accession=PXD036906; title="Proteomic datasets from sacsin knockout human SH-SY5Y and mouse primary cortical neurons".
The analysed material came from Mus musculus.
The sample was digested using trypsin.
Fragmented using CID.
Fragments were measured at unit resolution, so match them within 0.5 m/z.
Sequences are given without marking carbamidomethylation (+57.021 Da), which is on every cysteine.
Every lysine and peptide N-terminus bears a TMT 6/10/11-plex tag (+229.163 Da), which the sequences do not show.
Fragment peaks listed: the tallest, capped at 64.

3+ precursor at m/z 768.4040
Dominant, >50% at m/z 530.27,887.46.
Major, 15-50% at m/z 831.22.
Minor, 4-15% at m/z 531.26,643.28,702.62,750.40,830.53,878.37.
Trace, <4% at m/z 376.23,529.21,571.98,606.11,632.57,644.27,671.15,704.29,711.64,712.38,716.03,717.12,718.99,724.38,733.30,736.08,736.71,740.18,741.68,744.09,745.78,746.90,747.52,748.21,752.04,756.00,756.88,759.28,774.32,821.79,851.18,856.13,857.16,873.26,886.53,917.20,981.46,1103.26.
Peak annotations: 530.27 = y3 +PGK, 643.28 = y4 +I, 750.40 = y14 2+, 917.20 = b6, 774.32 = b14 2+, 831.22 = b15 2+ +L, 887.46 = b16 2+ +I, 736.71 = b13-H2O 2+, 878.37 = b16-H2O 2+, 531.26 = y3 isotope, 644.27 = y4 isotope
Interpretation: ESCPTLGEGGDTGGLIPGK, confident
Formula: C92[13C]8H165N23[15N]2O34S
Monoisotopic mass: 2302.1881 Da
Precursor mass error: +0.9 ppm
Explained intensity: 74%
Cleavages seen: 5 of 18
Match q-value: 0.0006
Protein match: HEAT repeat-containing protein 5B (Heatr5b, Q8C547)
Organism: Mus musculus
Precursor neutral mass: 2302.190 Da
Order taken from the database: E1-T5, G7-G14, P17-K19